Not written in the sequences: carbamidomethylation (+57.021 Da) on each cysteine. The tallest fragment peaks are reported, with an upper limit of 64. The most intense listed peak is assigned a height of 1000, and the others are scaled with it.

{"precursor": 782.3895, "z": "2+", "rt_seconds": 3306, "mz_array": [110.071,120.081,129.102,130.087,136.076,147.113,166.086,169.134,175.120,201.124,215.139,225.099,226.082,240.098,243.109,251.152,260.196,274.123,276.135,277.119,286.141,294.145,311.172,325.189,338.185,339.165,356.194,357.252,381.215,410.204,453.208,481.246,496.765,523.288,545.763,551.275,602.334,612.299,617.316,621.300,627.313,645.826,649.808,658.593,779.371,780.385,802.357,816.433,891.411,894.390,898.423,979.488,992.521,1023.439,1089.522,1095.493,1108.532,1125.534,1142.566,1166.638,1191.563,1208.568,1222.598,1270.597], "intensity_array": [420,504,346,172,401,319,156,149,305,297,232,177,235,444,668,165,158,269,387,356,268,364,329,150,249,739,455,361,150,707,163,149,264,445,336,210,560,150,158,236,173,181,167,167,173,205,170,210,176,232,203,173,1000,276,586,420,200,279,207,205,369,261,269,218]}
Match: QNLLSQSHAYQQF
How sure: 99%
Chemical formula: C69H102N20O22
Monoisotopic mass: 1562.7478 Da
Precursor error: +10.7 ppm
Bonds covered: 7 of 12
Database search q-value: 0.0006
From protein: Spectrin beta chain, non-erythrocytic 1 (Sptbn1, Q62261)
Residues: 1162-1174
Taxon: Mus musculus
Specificity: one end was not made by the enzyme
Labelled peaks: y1 (166.086); y2 (294.145); y9 (1095.493); y10 (1208.568); b2 (243.109); b3 (356.194); b9 (979.488); b10 (1142.566); y2-H2O (276.135); y2-NH3 (277.119); b2-H2O (225.099); b2-NH3 (226.082); b3-H2O (338.185); b3-NH3 (339.165); b9-H2O++ (481.246); b10-NH3 (1125.534); imm H (110.071); imm F (120.081); imm Y (136.076)

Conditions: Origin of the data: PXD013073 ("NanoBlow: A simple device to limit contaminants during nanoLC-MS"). The sample analysed here came from Mus musculus. The sample: material: brain tryptic digest; dose: 100 ng peptide injected. Cleavage enzyme: trypsin. Fragmentation was carried out by HCD, with Q Exactive as the instrument.